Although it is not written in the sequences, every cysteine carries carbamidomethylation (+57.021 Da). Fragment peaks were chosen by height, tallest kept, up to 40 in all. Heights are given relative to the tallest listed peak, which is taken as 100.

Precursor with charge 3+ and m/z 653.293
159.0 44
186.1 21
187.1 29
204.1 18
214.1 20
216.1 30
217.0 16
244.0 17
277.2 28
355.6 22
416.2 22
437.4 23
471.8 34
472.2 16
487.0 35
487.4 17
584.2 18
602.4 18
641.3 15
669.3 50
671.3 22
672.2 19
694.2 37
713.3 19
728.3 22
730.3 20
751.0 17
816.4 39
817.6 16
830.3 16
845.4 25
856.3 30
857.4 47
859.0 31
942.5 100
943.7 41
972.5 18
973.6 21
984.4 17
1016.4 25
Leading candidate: [+26.0157]-HICFSGQCPDQADLQR
How sure: medium, 80%
Neutral mass: 1956.857 Da
Interpreted peaks: b2 (277.2), y3 (416.2), b3 (437.4), y8^2+ (471.8), b4 (584.2), y5 (602.4), b5 (671.3), y6-17 (713.3), b6 (728.3), y6 (730.3), y7 (845.4), b7 (856.3), y8 (942.5), y8 M+1 (943.7), b8 (1016.4)

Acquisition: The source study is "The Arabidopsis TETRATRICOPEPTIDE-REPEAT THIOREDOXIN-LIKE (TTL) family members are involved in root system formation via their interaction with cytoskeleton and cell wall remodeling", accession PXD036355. Sample from Arabidopsis thaliana. Sample details: material: seedlings (2-week-old); extract: anti-GFP immunoprecipitate. Proteolysis was carried out with trypsin. Acquisition was done on Orbitrap Fusion. Fragment masses are of low resolution, good to about 0.5 m/z.